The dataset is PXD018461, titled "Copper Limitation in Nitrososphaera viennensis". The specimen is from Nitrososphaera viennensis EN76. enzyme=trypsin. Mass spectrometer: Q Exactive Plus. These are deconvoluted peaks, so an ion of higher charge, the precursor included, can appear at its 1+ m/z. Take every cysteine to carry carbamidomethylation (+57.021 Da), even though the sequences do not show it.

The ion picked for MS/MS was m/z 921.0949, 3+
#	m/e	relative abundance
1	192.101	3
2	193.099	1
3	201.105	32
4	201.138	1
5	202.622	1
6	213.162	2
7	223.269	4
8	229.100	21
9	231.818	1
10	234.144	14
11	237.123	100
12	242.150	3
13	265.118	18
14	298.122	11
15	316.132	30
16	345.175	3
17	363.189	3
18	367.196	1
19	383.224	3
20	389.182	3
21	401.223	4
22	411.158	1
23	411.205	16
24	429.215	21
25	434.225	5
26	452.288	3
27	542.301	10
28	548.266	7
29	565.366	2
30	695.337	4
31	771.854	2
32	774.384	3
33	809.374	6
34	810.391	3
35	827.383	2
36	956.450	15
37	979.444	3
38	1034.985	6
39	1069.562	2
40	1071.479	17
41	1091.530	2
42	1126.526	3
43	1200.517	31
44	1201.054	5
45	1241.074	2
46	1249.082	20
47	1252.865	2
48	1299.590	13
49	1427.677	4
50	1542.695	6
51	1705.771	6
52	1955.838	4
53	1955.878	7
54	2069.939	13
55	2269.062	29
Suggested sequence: TYPMSIISYYDKVEDFNFNAESK
Estimated probability: 0.99
Other possibilities: none
Molecular formula: C126H181N27O41S
Error: -0.0 ppm
Matched intensity: 83%
Bond coverage: 18 of 22
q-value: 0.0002
Source protein: Peptidase (NVIE_000010, A0A060HLW8)
Residues: 204-226
Organism: Nitrososphaera viennensis
Neutral mass: 2760.263 Da
Residues the ladder does not order: T1-Y2, P3-M4, S8-Y9, S22-K23
Fragment assignments: 201.11 internal-PM-CO, 229.10 internal-PM, 234.14 y2, 237.12 a2, 265.12 b2, 298.12 internal-PMS-H2O, 316.13 internal-PMS, 345.18 y3-H2O, 363.19 y3, 429.22 internal-PMSI, 434.23 y4, 542.30 internal-PMSII, 548.27 y5, 695.34 y6, 771.85 y13^2, 809.37 y7, 956.45 y8, 1034.99 y17^2, 1071.48 y9, 1091.53 y18^2, 1126.53 y19-NH3^2, 1200.52 y10, 1249.08 y21^2, 1299.59 y11, 1427.68 y12, 1542.70 y13, 1705.77 y14, 1955.88 y16, 2269.06 y19